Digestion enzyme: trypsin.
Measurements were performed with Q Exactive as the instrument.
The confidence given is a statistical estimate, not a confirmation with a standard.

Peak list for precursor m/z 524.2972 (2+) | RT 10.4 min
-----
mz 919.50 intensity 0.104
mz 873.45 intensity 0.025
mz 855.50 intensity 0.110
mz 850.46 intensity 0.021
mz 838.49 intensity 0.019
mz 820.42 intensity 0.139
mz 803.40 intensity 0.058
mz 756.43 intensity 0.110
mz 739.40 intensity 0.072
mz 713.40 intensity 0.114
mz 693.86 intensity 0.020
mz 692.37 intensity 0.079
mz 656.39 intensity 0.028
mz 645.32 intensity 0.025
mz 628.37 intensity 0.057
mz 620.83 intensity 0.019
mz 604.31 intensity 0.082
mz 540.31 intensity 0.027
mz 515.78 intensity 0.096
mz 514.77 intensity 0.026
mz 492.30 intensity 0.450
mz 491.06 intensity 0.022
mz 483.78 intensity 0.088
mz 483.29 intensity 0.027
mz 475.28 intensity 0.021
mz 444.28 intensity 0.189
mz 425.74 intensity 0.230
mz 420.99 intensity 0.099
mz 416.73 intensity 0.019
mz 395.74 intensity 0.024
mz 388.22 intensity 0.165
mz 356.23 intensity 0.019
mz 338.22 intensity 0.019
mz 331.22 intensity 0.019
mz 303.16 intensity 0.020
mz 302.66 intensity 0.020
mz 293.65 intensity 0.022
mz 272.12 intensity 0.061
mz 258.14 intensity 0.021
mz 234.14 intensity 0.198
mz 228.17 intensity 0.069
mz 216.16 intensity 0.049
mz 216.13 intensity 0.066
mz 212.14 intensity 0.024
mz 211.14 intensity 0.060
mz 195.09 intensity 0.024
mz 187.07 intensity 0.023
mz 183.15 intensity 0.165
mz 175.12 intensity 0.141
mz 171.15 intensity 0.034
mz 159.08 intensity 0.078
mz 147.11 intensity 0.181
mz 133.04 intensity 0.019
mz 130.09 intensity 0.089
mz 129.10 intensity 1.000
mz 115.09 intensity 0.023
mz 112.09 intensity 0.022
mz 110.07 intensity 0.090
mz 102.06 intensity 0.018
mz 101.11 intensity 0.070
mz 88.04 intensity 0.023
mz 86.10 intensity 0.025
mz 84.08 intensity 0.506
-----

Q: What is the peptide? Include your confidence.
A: KVQTM(+15.99)PLSK
Posterior probability: 99%

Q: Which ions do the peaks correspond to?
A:
mz,ion
84.08,immonium K-NH3
86.10,immonium L/I
101.11,a1
129.10,y1-H2O
130.09,y1-NH3
147.11,y1
211.14,b2-NH3
216.13,y2-H2O
228.17,b2
234.14,y2
293.65,b5-H2O^2+
302.66,b5^2+
338.22,b3-H2O
356.23,b3
444.28,y4
492.30,precursor-CH4SO^2+
515.78,precursor-NH3^2+
540.31,b5-CH4SO
604.31,b5
628.37,y6-CH4SO
692.37,y6
756.43,y7-CH4SO
803.40,y7-NH3
820.42,y7
855.50,y8-CH4SO
919.50,y8

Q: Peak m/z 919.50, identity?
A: mz=919.50; ion=y8; description=the last 8 residues (VQTMPLSK), charge 1+

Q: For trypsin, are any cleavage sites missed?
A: Cleavage was missed after K1, for a total of 1.